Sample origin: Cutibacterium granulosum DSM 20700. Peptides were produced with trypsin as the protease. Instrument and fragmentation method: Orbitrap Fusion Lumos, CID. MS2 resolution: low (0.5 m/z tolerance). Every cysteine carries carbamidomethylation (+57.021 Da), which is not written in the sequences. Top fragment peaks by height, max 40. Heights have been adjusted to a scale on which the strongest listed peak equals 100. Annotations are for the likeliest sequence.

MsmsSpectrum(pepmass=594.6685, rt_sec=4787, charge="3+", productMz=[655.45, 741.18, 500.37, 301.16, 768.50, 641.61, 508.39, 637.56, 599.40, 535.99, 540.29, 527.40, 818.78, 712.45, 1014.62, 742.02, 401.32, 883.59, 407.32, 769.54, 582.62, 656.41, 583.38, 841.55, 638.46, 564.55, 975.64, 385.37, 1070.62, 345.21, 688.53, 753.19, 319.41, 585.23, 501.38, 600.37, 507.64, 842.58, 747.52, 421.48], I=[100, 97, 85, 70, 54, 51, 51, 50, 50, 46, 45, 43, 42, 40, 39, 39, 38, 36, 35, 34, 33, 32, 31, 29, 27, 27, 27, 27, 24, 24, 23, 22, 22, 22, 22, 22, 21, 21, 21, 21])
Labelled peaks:
407.32  y3
508.39  y4
655.45  y5
768.50  y6
1070.62  y10
535.99  y10++
500.37  b5
599.40  b6
712.45  b7
385.37  b8++
883.59  b10
1014.62  b11
564.55  b12++
688.53  b14++
818.78  b16++
753.19  b15-H2O++
507.64  y9++ or b11++
501.38  b5 isotope
600.37  b6 isotope
656.41  y5 isotope
Sequences that fit: {"VADTLVIGGGMLFTFLK": 0.99}
Mods: none
Monoisotopic mass: 1780.9797 Da
Mass error: +2.2 ppm
Matched intensity: 52%
Bonds covered: 10 of 16
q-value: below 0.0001
Source protein: Phosphoglycerate kinase (pgk, U1F9C7)
Residues: 214-230
Protein's organism: Cutibacterium granulosum
Observed mass: 1780.984 Da
Residues the ladder does not order: V1-L5, F15-L16